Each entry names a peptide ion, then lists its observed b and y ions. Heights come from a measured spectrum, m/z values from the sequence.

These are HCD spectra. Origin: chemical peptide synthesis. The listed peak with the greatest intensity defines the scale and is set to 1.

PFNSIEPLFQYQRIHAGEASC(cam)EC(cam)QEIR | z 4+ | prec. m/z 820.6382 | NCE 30
> 175.119 | 0.316 y1
> 245.128 | 0.942 b2
> 288.203 | 0.423 y2
> 353.171 | 0.059 y5²⁺
> 359.171 | 0.563 b3
> 417.246 | 0.057 y3
> 446.203 | 0.373 b4
> 497.708 | 0.101 y7²⁺
> 545.304 | 0.230 y4
> 559.287 | 0.125 b5
> 624.325 | 0.052 b15³⁺
> 667.011 | 0.067 b17³⁺
> 688.330 | 0.459 b6
> 705.335 | 0.634 y5
> 710.025 | 0.153 b18³⁺
> 733.704 | 0.051 b19³⁺
> 773.822 | 0.061 y13²⁺
> 785.383 | 0.068 b7
> 794.695 | 0.126 y19³⁺
> 832.390 | 0.041 y20³⁺
> 834.377 | 0.537 y6
> 859.073 | 0.203 b22³⁺
> 864.741 | 0.909 y21³⁺
> 867.454 | 0.065 b14²⁺
> 898.467 | 0.193 b8
> 907.755 | 0.205 y22³⁺
> 908.415 | 0.382 y15²⁺
> 935.984 | 0.167 b15²⁺
> 945.450 | 0.287 y23³⁺
> 972.444 | 0.232 y16²⁺
> 974.461 | 0.274 y24³⁺
> 994.408 | 0.404 y7
> 1012.475 | 0.416 y25³⁺
> 1053.976 | 0.449 y17²⁺
> 1061.498 | 0.185 y26³⁺
> 1081.440 | 0.621 y8
> 1100.053 | 0.059 b19²⁺
> 1118.005 | 0.481 y18²⁺
> 1152.477 | 0.381 y9
> 1191.539 | 0.438 y19²⁺
> 1248.081 | 0.064 y20²⁺
> 1288.105 | 0.154 b22²⁺
> 1296.608 | 1.000 y21²⁺
> 1338.541 | 0.305 y11
> 1361.129 | 0.320 y22²⁺
> 1409.578 | 0.237 y12

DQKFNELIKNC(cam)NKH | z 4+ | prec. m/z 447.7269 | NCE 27
> 156.077 | 0.983 y1
> 244.093 | 0.201 b2
> 279.626 | 0.044 y4²⁺
> 305.161 | 0.048 y7³⁺
> 317.153 | 0.017 b5²⁺
> 336.648 | 0.074 y5²⁺
> 342.855 | 0.066 y8³⁺
> 372.188 | 0.029 b3
> 381.674 | 0.073 b6²⁺
> 400.695 | 0.312 y6²⁺
> 457.237 | 1.000 y7²⁺
> 472.907 | 0.184 y11³⁺
> 513.779 | 0.555 y8²⁺
> 515.605 | 0.612 y12³⁺
> 519.256 | 0.158 b4
> 558.245 | 0.053 y4
> 578.301 | 0.202 y9²⁺
> 633.299 | 0.087 b5
> 635.322 | 0.112 y10²⁺
> 672.288 | 0.146 y5
> 708.856 | 0.086 y11²⁺
> 762.342 | 0.164 b6
> 800.383 | 0.069 y6

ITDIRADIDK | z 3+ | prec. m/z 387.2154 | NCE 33
> 147.113 | 1.000 y1
> 215.139 | 0.074 b2
> 262.140 | 0.747 y2
> 330.166 | 0.025 b3
> 359.198 | 0.020 y6²⁺
> 375.224 | 0.284 y3
> 415.740 | 0.947 y7²⁺
> 443.250 | 0.005 b4
> 473.254 | 0.142 y8²⁺
> 490.251 | 0.019 y4
> 523.777 | 0.305 y9²⁺
> 561.288 | 0.053 y5
> 717.389 | 0.030 y6
> 785.415 | 0.093 b7
> 830.473 | 0.046 y7
> 945.500 | 0.024 y8

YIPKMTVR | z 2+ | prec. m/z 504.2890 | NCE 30
> 175.119 | 0.159 y1
> 274.187 | 0.004 y2
> 277.155 | 0.077 b2
> 317.689 | 0.044 y5²⁺
> 366.215 | 1.000 y6²⁺
> 375.235 | 0.030 y3
> 422.757 | 0.037 y7²⁺
> 506.276 | 0.259 y4
> 634.370 | 0.101 y5
> 731.423 | 0.849 y6
> 844.507 | 0.003 y7

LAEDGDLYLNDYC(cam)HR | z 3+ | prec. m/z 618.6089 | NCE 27
> 175.119 | 0.051 y1
> 185.128 | 0.394 b2
> 312.178 | 0.055 y2
> 314.171 | 0.042 b3
> 318.140 | 0.010 y4²⁺
> 375.653 | 0.009 y5²⁺
> 429.198 | 0.029 b4
> 432.674 | 0.049 y6²⁺
> 472.209 | 0.058 y3
> 489.217 | 0.102 y7²⁺
> 570.748 | 0.175 y8²⁺
> 601.246 | 0.015 b6
> 627.290 | 0.146 y9²⁺
> 635.272 | 0.117 y4
> 684.804 | 0.053 y10²⁺
> 713.314 | 0.326 y11²⁺
> 714.330 | 0.034 b7
> 750.299 | 0.137 y5
> 770.828 | 0.441 y12²⁺
> 835.349 | 1.000 y13²⁺
> 864.342 | 0.365 y6
> 870.868 | 0.717 y14²⁺
> 877.394 | 0.032 b8
> 977.426 | 0.362 y7
> 1140.489 | 0.235 y8
> 1253.573 | 0.040 y9

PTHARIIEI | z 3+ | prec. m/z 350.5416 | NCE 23
> 132.102 | 0.323 y1
> 168.587 | 0.007 b3²⁺
> 199.108 | 0.053 b2
> 261.145 | 0.009 y2
> 282.156 | 0.215 b5²⁺
> 336.167 | 0.022 b3
> 338.698 | 0.453 b6²⁺
> 395.240 | 0.539 b7²⁺
> 459.761 | 1.000 b8²⁺
> 563.305 | 0.042 b5
> 676.389 | 0.148 b6
> 714.451 | 0.006 y6
> 789.473 | 0.047 b7

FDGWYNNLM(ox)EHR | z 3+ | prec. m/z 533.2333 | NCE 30
> 175.119 | 0.362 y1
> 263.103 | 0.716 b2
> 294.632 | 0.023 y4²⁺
> 312.178 | 0.439 y2
> 320.124 | 0.210 b3
> 351.174 | 0.073 y5²⁺
> 408.195 | 0.131 y6²⁺
> 441.220 | 0.331 y3
> 465.217 | 0.309 y7²⁺
> 546.748 | 1.000 y8²⁺
> 588.256 | 0.604 y4
> 639.788 | 0.172 y9²⁺
> 668.299 | 0.773 y10²⁺
> 701.340 | 0.335 y5
> 725.812 | 0.567 y11²⁺
> 815.383 | 0.387 y6
> 929.426 | 0.586 y7
> 1092.489 | 0.354 y8